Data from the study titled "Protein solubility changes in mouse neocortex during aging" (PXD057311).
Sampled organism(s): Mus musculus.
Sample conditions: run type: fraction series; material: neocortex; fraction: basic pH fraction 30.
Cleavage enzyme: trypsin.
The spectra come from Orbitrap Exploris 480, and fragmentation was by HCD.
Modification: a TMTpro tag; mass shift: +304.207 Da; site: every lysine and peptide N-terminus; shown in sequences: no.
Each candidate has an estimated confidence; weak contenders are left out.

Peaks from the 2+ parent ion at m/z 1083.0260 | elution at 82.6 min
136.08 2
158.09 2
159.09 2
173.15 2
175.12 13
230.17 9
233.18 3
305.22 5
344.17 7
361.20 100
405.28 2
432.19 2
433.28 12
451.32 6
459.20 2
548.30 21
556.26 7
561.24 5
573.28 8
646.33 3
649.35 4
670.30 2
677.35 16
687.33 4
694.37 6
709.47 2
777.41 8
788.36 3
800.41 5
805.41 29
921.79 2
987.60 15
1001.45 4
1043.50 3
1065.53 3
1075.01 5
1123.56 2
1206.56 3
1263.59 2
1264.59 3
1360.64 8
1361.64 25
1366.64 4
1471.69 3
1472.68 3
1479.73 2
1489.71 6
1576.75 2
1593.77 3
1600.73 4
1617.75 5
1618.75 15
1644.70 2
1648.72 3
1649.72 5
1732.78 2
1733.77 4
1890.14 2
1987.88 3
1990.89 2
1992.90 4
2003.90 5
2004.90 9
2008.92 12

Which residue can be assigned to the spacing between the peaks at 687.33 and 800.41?
The spacing comes out at 113.08. That corresponds to leucine or isoleucine (L/I), residue mass 113.08.

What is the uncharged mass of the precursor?
2164.037 Da, from (m/z − 1.00728) × 2.

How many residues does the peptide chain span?
It contains 15 residues.

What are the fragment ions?
| m/z | ion |
|---|---|
| 175.12 | y1 |
| 361.20 | y2 |
| 573.28 | y4 |
| 687.33 | y5 |
| 800.41 | y6 |
| 1043.50 | y8 |
| 1206.56 | y9 |
| 1263.59 | y10 |
| 1360.64 | y11 |
| 1617.75 | y13 |
| 1732.78 | y14 |
| 433.28 | b1 |
| 548.30 | b2 |
| 677.35 | b3 |
| 805.41 | b4 |
| 158.09 | y1-NH3 |
| 344.17 | y2-NH3 |
| 459.20 | y3-NH3 |
| 556.26 | y4-NH3 |
| 670.30 | y5-NH3 |
| 1600.73 | y13-NH3 |
| 405.28 | a1 |
| 649.35 | a3 |
| 777.41 | a4 |
| 432.19 | internal-PGYN |
| 561.24 | internal-PGYNE |
| 136.08 | immonium Y |
| 159.09 | immonium W |
| 305.22 | tag ion |
| 1264.59 | y10 iso1 |
| 1733.77 | y14 iso1 |

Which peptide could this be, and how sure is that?
* QDEQPGYNELNPDWR - 0.99

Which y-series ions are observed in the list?
y1, y2, y4, y5, y6, y8, y9, y10, y11, y13 and y14.

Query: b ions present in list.
b1, b2, b3 and b4.